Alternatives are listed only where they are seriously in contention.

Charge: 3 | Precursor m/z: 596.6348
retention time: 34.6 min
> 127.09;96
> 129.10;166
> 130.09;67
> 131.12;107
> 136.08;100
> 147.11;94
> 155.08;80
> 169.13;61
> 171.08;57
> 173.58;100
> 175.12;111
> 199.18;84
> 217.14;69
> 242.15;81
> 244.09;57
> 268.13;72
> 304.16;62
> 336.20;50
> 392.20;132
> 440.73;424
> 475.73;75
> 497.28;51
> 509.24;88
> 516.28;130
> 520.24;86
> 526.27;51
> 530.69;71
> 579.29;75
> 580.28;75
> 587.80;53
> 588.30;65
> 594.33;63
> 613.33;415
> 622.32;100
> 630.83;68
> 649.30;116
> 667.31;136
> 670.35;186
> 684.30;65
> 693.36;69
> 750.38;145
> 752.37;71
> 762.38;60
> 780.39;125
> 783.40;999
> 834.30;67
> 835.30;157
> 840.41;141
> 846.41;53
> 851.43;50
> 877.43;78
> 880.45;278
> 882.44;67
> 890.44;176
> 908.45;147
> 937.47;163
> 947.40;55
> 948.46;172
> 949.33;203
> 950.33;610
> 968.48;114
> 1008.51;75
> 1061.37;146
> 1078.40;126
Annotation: y1 at 175.12; y6 at 780.39; y7 at 851.43; y8 at 908.45; b2 at 242.15; b7 at 783.40; b8 at 880.45; b9 at 937.47; b10 at 1008.51; y6-H2O at 762.38; y8-H2O at 890.44; immonium Y at 136.08
Potential peptides:
1) LQIQGENPGAQSVQYR, 90%
PTMs: none
Precursor error: -7.6 ppm
Share of listed intensity explained: 28%
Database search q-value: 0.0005
Protein match: Putative mitochondrial transporter UCP3 (Ucp3, P56501)
Position in protein: 41-56
Protein's organism: Mus musculus
Observed mass: 1786.883 Da

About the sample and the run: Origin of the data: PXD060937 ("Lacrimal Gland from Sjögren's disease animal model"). The sample was prepared from Mus musculus. Sample conditions: material: lacrimal gland; strain: BALB/c; health: healthy control; time: 38 weeks of age; extract: urea lysate, S-Trap tryptic digest. Digest: trypsin. Instrument: Orbitrap Fusion ETD (fragmentation by HCD).